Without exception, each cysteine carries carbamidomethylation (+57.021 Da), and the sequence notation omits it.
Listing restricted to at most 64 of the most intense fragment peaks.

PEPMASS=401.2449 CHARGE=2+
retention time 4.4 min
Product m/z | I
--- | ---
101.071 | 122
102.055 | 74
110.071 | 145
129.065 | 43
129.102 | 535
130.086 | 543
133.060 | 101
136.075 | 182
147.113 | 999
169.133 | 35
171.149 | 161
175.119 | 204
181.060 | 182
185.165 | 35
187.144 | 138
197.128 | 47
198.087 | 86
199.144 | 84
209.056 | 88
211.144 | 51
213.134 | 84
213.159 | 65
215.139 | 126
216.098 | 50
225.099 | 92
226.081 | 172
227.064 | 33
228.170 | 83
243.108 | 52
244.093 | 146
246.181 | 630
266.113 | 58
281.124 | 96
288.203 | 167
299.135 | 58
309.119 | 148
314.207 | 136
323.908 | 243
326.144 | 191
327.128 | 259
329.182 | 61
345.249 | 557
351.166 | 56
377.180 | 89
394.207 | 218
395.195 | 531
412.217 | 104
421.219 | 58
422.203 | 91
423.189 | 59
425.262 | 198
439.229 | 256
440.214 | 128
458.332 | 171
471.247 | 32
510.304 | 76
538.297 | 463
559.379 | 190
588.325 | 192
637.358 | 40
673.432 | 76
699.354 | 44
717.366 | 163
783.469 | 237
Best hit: QNTIVVK (prob. 99%)
Calculated mass: 800.4756 Da
Precursor mass error: -0.4 ppm
Cleavages seen: 5 of 6
Neutral mass: 800.475 Da
Peak assignments: 147.113: y1 | 246.181: y2 | 345.249: y3 | 458.332: y4 | 559.379: y5 | 243.108: b2 | 129.102: y1-H2O | 130.086: y1-NH3 | 228.170: y2-H2O | 225.099: b2-H2O | 226.081: b2-NH3 | 326.144: b3-H2O | 327.128: b3-NH3 | 439.229: b4-H2O | 440.214: b4-NH3 | 538.297: b5-H2O | 101.071: a1 | 171.149: int. VV-CO | 185.165: int. IV-CO | 187.144: int. TI-CO | 197.128: int. TI-H2O | 198.087: int. NT-H2O | 199.144: int. VV | 213.159: int. IV | 215.139: int. TI | 216.098: int. NT | 314.207: int. TIV | 329.182: int. NTI

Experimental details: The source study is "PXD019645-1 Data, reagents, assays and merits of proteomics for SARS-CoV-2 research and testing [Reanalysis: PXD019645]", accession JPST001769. Cell line proteomes, likely fractionated for deep coverage and in part stable isotope labelled; LC-MS/MS on Orbitrap Fusion Lumos; reprocessed with MaxQuant. The proteins had been digested by trypsin. The experiment used Orbitrap Fusion Lumos as its mass spectrometer.